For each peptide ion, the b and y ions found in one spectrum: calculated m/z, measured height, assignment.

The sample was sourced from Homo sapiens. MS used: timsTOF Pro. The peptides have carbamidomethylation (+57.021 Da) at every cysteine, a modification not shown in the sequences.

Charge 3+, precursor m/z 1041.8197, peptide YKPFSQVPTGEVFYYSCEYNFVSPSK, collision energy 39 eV
292.166	24	b2
331.198	61	y3
418.230	63	y4
517.298	50	y5
536.287	53	b4
615.777	48	y10++
617.809	84	b11++
664.366	67	y6
667.343	74	b12++
740.824	75	y12++
740.877	64	b13++
751.377	36	b6
778.409	73	y7
822.356	58	y13++
822.409	39	b14++
850.446	33	b7
903.940	100	b15++
941.473	50	y8
947.457	40	b16++
1027.472	49	b17++
1038.456	60	y17++
1070.515	48	y9
1091.993	26	b18++
1137.507	44	y19++
1173.525	14	b19++
1230.546	49	y10
1230.546	56	b20++
1234.610	12	b11
1304.080	52	b21++
1317.578	42	y11
1333.679	40	b12
1353.615	39	b22++
1397.131	36	b23++
1480.641	21	y12
1643.705	17	y13

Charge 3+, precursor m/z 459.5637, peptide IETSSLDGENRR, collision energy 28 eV
316.167	73	y5++
430.223	79	y7++
445.263	55	y3
517.255	100	y9++
567.779	87	y10++
631.327	45	y5
631.330	92	b6
632.300	81	y11++
746.354	62	y6
746.357	34	b7

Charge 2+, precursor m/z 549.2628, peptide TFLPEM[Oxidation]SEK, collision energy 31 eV
362.207	20	b3
510.223	18	y4
639.265	35	y5
736.318	100	y6
849.402	21	y7
996.471	17	y8

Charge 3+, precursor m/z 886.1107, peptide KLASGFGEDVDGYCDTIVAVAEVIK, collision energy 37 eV
488.308	45	y4
559.345	64	y5
560.269	31	b11++
588.780	33	b12++
604.345	34	b6
658.413	55	y6
661.367	43	b7
670.312	28	b13++
729.451	39	y7
769.400	26	y14++
828.519	37	y8
876.448	39	y16++
905.436	34	b9
933.961	100	y17++
941.603	37	y9
964.441	55	b18++
999.959	62	b19++
1004.505	39	b10
1042.651	32	y10
1049.494	71	b20++
1119.532	46	b11
1157.678	37	y11
1176.553	16	b12
1208.073	29	y23++

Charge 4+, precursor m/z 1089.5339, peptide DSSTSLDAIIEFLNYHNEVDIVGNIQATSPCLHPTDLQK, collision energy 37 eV
478.178	40	b5
591.262	86	b6
734.367	100	y13++
777.326	89	b8
890.410	100	b9
940.470	81	y17++
990.004	83	y18++
1003.494	55	b10
1075.008	63	b19++
1104.060	88	y20++
1132.521	65	b20++
1132.537	52	b11
1189.063	77	b21++

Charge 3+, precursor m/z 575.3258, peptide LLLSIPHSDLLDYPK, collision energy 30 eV
407.229	62	y3
522.256	100	y4
592.801	76	y10++
649.343	84	y11++
692.859	76	y12++
749.401	81	y13++
805.943	66	y14++
863.451	12	y7
1184.595	52	y10

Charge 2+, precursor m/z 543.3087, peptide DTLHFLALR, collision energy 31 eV
288.203	18	y2
359.240	16	y3
467.225	33	b4
472.324	25	y4
614.293	28	b5
619.393	68	y5
727.377	30	b6
756.452	100	y6
798.414	17	b7
869.536	26	y7
970.583	19	y8

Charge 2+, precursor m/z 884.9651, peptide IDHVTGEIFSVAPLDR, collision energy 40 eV
366.177	66	b3
465.246	40	b4
500.283	73	y4
566.293	63	b5
571.320	100	y5
623.315	59	b6
752.357	35	b7
757.420	61	y7
865.441	49	b8
904.489	59	y8
1017.573	37	y9
1203.637	36	y11
1304.684	53	y12

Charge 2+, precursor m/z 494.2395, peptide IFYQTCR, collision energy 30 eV
261.160	46	b2
335.150	43	y2
436.197	32	y3
564.256	92	y4
727.319	100	y5
874.388	40	y6